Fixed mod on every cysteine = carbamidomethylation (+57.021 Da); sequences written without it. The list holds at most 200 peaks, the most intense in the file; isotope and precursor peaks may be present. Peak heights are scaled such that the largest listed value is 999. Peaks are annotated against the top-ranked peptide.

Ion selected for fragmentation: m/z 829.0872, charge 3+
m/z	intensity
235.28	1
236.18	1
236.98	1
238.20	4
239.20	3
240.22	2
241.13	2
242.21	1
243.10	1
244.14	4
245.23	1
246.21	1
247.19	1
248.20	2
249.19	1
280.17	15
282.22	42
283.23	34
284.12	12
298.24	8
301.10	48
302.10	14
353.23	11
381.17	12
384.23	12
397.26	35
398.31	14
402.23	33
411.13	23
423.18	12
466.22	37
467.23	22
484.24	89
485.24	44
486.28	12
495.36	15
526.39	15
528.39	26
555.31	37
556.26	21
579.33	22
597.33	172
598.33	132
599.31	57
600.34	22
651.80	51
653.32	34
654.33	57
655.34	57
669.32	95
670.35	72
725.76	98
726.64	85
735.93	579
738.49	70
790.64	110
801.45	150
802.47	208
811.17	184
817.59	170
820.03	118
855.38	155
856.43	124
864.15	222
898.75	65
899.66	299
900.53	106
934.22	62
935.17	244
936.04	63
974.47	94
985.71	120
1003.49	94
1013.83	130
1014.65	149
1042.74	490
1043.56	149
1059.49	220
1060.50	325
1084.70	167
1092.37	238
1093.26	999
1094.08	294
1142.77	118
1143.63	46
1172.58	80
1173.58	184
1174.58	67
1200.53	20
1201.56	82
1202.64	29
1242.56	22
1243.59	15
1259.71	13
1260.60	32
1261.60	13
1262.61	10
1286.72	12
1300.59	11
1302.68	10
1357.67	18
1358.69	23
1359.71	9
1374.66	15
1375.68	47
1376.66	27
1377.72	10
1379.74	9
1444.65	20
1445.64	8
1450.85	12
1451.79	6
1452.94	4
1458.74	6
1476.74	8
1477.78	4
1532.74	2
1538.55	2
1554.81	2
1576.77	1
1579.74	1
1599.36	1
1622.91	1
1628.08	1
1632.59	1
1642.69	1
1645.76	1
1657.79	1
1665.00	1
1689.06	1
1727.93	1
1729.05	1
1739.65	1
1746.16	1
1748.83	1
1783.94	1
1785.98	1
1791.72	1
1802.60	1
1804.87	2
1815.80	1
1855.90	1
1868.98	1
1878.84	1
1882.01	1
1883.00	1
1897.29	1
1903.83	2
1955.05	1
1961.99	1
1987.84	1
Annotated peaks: 282.22 [y2], 725.76 [y12^2+], 484.24 [y12^3+], 790.64 [y13^2+], 864.15 [y14^2+], 899.66 [y15^2+], 935.17 [y16^2+], 985.71 [y17^2+], 1013.83 [y18^2+], 1042.74 [y19^2+], 1093.26 [y20^2+], 1142.77 [y21^2+], 301.10 [b3], 402.23 [b4], 1201.56 [b13-18], 855.38 [y14-18^2+ or y14-17^2+], 1202.64 [b13-18 isotope]
Best candidate: NSVTGGTAAFEPSVDYCVVK(+8)IPR(+10) (secure)
PTMs: a heavy SILAC label on K20 and a heavy SILAC label on R23; Calculated monoisotopic mass: 2484.2438 Da; Intensity explained: 37%; Bond coverage: 11 of 22; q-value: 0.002; Protein: Multifunctional protein CAD (CAD, P27708); Residues: 720-742; Species: Homo sapiens; Measured neutral mass: 2484.240 Da; Residues the ladder does not order: N1-S2, P12-I21, P22-R23

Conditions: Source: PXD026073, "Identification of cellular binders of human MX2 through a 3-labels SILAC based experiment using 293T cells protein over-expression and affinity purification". The sample was prepared from Homo sapiens. Sample conditions: strain: 293T; material: cell lysate; extract: streptavidin affinity purification. Protein digestion was performed with trypsin. Data were collected on LTQ Orbitrap Velos. MS2 resolution: low (0.5 m/z tolerance).